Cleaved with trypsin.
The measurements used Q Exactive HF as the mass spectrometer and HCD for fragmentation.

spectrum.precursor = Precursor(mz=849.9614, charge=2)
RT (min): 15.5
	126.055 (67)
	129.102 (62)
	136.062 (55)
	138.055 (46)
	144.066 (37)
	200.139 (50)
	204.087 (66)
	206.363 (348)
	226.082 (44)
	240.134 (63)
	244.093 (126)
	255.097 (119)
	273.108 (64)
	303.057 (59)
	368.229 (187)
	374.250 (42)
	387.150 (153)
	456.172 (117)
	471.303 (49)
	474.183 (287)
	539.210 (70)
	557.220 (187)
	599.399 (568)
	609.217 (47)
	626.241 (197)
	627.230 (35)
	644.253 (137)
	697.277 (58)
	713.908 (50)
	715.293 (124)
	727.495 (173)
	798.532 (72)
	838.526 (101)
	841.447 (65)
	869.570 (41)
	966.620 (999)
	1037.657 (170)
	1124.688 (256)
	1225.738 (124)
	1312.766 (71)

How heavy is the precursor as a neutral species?
Result 1697.908 Da; calc: (m/z − 1.00728) × 2.

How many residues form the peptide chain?
It has 16 residues.

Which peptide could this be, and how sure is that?
(+42.01)-TENSTSAPAAKPKRAK 99%

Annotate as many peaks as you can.
374.250,y3
599.399,y5
727.495,y6
798.532,y7
869.570,y8
966.620,y9
1037.657,y10
1124.688,y11
1225.738,y12
1312.766,y13
713.908,y14^2
144.066,b1
273.108,b2
387.150,b3
474.183,b4
129.102,y1-H2O
200.139,y2-H2O
255.097,b2-H2O
456.172,b4-H2O
557.220,b5-H2O
644.253,b6-H2O
715.293,b7-H2O
841.447,p-NH3^2
226.082,int(EN-H2O)
240.134,int(APA)
244.093,int(EN)
368.229,int(PAAK)

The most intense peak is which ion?
m/z 966.620 is assigned as y9, that is, the last 9 residues (PAAKPKRAK), charge 1+.

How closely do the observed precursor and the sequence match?
Calculated m/z: 849.9603; error: +1.3 ppm.

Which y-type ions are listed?
y3, y5, y6, y7, y8, y9, y10, y11, y12, y13 and y14.